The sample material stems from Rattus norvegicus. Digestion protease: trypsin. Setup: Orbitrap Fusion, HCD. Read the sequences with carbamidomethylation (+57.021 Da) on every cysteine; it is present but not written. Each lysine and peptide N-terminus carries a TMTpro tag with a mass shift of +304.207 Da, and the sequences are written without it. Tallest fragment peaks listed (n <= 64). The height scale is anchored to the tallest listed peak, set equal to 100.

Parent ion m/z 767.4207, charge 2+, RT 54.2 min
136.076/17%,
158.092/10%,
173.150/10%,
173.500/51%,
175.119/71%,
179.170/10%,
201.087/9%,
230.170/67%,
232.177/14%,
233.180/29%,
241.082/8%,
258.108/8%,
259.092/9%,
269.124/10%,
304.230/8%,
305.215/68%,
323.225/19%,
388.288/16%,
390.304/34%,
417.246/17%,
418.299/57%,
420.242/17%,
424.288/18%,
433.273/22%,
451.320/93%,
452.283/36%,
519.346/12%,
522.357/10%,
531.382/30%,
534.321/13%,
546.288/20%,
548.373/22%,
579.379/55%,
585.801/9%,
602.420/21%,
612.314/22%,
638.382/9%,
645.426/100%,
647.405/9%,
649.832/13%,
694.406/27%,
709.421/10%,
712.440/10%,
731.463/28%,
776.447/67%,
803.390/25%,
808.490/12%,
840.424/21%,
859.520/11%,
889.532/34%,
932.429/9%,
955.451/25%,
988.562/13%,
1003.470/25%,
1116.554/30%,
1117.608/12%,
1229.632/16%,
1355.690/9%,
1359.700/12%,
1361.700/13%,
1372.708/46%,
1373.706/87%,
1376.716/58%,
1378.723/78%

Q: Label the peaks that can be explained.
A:
175.119	y1
417.246	y3
546.288	y4
803.390	y6
932.429	y7
1003.470	y8
1116.554	y9
418.299	b1
531.382	b2
602.420	b3
731.463	b4
859.520	b5
988.562	b6
1117.608	b7
158.092	y1-NH3
390.304	a1
305.215	intact tag

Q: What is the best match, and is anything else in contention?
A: LLAEQEELER - 90%

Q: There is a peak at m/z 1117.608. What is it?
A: m/z 1117.608 is b7: the first 7 residues (LLAEQEE), charge 1+.

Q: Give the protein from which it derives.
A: Switching B-cell complex subunit SWAP70 (Swap70, D3ZRE7), residues 366 to 375.

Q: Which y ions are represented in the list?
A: y1, y3, y4, y6, y7, y8 and y9.